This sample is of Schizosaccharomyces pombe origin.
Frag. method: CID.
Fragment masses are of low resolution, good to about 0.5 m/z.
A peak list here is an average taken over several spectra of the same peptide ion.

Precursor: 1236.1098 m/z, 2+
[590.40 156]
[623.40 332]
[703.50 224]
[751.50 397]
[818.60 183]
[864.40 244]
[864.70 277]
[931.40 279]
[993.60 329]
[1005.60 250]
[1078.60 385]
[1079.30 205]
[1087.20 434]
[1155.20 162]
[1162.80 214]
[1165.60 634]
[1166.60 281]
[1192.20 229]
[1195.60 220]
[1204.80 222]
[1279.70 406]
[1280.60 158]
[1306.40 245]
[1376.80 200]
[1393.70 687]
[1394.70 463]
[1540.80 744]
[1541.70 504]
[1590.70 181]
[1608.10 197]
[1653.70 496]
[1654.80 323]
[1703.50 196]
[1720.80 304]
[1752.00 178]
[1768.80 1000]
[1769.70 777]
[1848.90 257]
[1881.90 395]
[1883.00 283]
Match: AQVYQIDLM[Oxidation]NNGDEIQSYLLK
Conf.: confident, 99%
Theoretical neutral mass: 2470.2050 Da; Bonds covered: 13 of 20; Species: Schizosaccharomyces pombe; Order not shown by the fragments: A1-V3, G12-D13, S17-K21
Fragment assignments:
b5 590.40
y5 623.40
b6 703.50
y6 751.50
b7 or y14-H2O^2 818.60
y7 864.70
b8 931.40
y8 993.60
y17^2 1005.60
b9 1078.60
y18^2 1087.20
y10 1165.60
y10+i 1166.60
y11 1279.70
y11+i 1280.60
b11 1306.40
y12-NH3 1376.80
y12 1393.70
y12+i 1394.70
y13 1540.80
y13+i 1541.70
b14-NH3 1590.70
y14 1653.70
y14+i 1654.80
b15 1720.80
y15 1768.80
y15+i 1769.70
b16 1848.90
y16 1881.90
y16+i 1883.00